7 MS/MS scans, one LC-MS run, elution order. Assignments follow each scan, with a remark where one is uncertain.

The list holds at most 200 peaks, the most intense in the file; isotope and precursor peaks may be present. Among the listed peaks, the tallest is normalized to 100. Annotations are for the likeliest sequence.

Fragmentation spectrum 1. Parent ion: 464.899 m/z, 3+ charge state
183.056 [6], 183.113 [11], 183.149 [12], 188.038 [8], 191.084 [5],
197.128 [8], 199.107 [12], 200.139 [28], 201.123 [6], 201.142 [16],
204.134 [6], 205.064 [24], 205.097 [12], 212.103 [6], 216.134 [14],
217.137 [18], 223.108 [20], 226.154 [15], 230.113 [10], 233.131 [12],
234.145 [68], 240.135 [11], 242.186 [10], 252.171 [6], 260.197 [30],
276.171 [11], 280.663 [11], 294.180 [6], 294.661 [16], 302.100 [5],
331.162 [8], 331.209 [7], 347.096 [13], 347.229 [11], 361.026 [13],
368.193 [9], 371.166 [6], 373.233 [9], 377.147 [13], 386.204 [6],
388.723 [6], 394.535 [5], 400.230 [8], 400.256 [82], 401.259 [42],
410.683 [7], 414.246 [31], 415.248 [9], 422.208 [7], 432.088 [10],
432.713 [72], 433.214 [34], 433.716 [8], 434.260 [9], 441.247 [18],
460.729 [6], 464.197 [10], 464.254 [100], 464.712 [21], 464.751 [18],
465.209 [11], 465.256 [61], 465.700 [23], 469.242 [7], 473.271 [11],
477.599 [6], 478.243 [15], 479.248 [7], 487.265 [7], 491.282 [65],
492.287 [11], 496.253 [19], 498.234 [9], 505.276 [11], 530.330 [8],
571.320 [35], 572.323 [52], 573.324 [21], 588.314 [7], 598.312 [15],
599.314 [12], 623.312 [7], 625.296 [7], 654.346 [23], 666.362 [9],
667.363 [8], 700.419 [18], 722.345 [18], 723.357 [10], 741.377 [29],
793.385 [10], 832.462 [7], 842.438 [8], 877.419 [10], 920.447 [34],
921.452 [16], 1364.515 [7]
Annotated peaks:
- y2, 234.145
- y3, 347.229
- y4, 434.260
- y5, 491.282
- y6, 654.346
- y7, 741.377
- y12^2, 623.312
- b2, 276.171
- b5, 505.276
- y2-H2O, 216.134
- y5-H2O, 473.271
- b5-H2O, 487.265
- b6-CH4SO, 588.314
- internal TGA-H2O, 212.103
- internal TGA, 230.113
- internal TGAM[+15.9949], 377.147
- y5+i, 492.287
Proposed sequence: FKTGAM[+15.9949]SYGSISK, 0.99
Formula: C61H97N15O20S; Order not fixed by the main ion series: T3-A5, S12-K13

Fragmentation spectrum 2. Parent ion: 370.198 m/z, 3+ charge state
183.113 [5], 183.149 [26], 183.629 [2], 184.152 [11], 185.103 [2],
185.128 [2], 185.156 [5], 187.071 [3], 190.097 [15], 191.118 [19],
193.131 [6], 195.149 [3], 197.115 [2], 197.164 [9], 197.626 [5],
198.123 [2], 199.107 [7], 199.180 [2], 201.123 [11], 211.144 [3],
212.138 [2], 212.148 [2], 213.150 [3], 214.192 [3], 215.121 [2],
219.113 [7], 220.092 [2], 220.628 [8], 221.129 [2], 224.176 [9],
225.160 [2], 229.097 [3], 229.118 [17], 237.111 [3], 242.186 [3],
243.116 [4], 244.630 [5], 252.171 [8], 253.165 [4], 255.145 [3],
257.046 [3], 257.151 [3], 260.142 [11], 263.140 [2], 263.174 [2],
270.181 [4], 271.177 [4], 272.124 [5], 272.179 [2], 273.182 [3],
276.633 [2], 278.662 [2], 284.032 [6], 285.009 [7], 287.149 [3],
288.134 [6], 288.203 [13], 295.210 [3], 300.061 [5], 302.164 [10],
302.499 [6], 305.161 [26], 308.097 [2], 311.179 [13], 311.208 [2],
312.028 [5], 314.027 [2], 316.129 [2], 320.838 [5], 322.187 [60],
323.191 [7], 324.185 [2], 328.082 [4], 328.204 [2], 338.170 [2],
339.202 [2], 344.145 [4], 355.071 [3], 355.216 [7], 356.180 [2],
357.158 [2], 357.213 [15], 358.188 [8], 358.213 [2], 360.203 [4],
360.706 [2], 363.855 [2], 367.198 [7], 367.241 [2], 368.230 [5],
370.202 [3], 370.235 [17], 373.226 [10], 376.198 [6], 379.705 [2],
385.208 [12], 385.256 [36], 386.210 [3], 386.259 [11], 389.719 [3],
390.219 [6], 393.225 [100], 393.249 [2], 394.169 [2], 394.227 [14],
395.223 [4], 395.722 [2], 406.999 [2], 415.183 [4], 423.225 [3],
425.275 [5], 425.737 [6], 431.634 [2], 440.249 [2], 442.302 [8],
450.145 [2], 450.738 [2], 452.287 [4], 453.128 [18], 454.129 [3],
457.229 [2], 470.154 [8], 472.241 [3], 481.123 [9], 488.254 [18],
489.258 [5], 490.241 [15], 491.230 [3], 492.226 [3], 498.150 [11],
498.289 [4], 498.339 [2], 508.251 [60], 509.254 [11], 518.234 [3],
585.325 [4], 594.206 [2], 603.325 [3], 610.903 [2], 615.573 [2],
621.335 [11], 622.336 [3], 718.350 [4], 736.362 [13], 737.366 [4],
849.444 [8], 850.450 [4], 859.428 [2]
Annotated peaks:
- y2, 322.187
- y3, 393.225
- y3^2, 197.115
- y4, 508.251
- y5, 621.335
- y6, 736.362
- y7, 849.444
- b2, 260.142
- b3, 373.226
- b4, 488.254
- b4^2, 244.630
- y2-NH3, 305.161
- y3-NH3, 376.198
- y4-H2O, 490.241
- y5-H2O, 603.325
- y5-H2O^2, 302.164
- y6-H2O, 718.350
- b2-NH3, 243.116
- b3-H2O, 355.216
- p^3, 370.202
- internal DA, 187.071
- internal AF-CO, 191.118
- internal LD-CO, 201.123
- internal KL-CO, 214.192
- internal AF, 219.113
- internal LD, 229.118
- internal KL, 242.186
- internal DLD, 344.145
- internal KLD, 357.213
- internal DLDA, 415.183
- internal LDLD, 457.229
- y2+i, 323.191
- internal KLD+i, 358.213
- y3+i, 394.227
- b4+i, 489.258
- y4+i, 509.254
- y5+i, 622.336
- y6+i, 737.366
- y7+i, 850.450
Proposed sequence: MKLDLDAFR, 0.99
Formula: C49H81N13O14S; Order not fixed by the main ion series: M1-K2, F8-R9

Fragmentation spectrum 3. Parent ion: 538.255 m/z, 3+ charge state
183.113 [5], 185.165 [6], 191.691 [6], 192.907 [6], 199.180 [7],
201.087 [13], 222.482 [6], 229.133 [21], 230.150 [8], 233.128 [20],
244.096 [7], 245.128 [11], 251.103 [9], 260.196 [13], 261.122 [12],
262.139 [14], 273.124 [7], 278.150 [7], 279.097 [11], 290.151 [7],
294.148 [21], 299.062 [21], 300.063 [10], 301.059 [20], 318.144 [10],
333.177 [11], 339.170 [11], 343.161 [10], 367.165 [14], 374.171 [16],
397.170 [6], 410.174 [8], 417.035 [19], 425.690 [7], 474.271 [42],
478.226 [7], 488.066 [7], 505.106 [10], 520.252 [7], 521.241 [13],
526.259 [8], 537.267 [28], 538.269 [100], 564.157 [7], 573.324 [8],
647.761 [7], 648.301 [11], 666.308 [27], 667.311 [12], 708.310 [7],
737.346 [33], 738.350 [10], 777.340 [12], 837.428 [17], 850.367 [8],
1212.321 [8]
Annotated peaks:
- y2, 262.139
- y3, 333.177
- y6, 666.308
- y7, 737.346
- b4, 343.161
- b7, 648.301
- b8, 777.340
- y6+i, 667.311
- y7+i, 738.350
Proposed sequence: GGLDYAAEVAEGFADK, 0.90
Formula: C71H105N17O26; Order not fixed by the main ion series: G1-D4, Y5-A7, E11-F13, D15-K16

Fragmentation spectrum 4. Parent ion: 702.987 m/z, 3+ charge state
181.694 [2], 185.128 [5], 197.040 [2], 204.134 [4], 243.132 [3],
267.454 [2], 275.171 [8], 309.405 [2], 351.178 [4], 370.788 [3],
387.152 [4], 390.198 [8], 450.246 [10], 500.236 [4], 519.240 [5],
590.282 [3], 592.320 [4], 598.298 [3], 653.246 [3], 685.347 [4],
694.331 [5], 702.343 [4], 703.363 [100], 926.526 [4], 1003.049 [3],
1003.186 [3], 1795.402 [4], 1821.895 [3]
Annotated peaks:
- y5, 592.320
- b3, 351.178
- b4, 450.246
- b6, 694.331
Proposed sequence: HNVVPM[+15.9949]VEEMADM[+15.9949]AFQAR, 0.35 or HNVVPM[+15.9949]VEEM[+15.9949]ADMAFQAR, 0.25
The doubt is over which residue is modified.

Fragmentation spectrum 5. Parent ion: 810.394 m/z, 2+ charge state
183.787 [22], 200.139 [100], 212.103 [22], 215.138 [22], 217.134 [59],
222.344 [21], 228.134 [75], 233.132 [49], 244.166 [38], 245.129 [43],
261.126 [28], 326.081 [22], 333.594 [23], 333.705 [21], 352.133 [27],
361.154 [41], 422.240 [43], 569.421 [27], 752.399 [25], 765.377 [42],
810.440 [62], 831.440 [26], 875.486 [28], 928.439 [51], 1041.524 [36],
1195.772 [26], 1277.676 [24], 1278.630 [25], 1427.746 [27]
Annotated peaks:
- y3, 422.240
- y6, 765.377
- y7, 928.439
- y8, 1041.524
- b2, 228.134
- a2, 200.139
- internal GFM[+15.9949], 352.133
Proposed sequence: NLGFM[+15.9949]LYDLDFQK, 0.90
Formula: C75H110N16O22S; Order not fixed by the main ion series: N1-L2, G3-M5, D8-D10, F11-K13

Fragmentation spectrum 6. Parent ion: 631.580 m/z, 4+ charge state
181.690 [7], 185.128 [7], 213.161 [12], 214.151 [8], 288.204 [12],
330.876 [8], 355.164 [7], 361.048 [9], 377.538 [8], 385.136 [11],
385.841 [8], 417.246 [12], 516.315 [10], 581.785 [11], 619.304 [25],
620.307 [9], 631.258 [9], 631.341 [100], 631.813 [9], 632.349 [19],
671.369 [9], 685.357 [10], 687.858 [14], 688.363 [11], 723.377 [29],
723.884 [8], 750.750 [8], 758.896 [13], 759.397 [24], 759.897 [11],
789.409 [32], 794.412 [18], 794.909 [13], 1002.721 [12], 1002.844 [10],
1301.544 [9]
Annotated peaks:
- y2, 288.204
- y3, 417.246
- y5, 619.304
- y7, 789.409
- b2, 213.161
- b13^2, 687.858
- b14^2, 723.377
- b15^2, 758.896
- b16^2, 794.412
- internal AL, 185.128
- y5+i, 620.307
- b13^2+i, 688.363
- b14^2+i, 723.884
- b16^2+i, 794.909
Proposed sequence: VLTPGNRAEHDALAAAFGLSDELR, 0.90
Formula: C109H175N33O36; Order not fixed by the main ion series: V1-L2, T3-L13, G18-L19, S20-D21, L23-R24

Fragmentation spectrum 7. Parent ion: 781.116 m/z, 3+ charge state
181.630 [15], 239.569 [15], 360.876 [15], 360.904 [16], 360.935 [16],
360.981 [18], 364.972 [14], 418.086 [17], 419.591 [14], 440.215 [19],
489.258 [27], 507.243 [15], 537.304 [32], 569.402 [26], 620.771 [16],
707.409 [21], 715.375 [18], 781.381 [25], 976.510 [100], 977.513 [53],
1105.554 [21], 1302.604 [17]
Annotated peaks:
- y4, 537.304
- y6, 707.409
- y9, 976.510
- y10, 1105.554
- b5, 569.402
- internal PGDAV, 440.215
- y9+i, 977.513
Proposed sequence: KIITLPVSLTGLEPGDAVFKDK, 0.60

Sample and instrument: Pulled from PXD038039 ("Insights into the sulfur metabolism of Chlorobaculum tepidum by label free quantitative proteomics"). The sample derives from Chlorobaculum tepidum TLS. Experimental condition: material: whole cell lysate; time: 40 hours post incubation. enzyme=trypsin. The fragmentation method was HCD.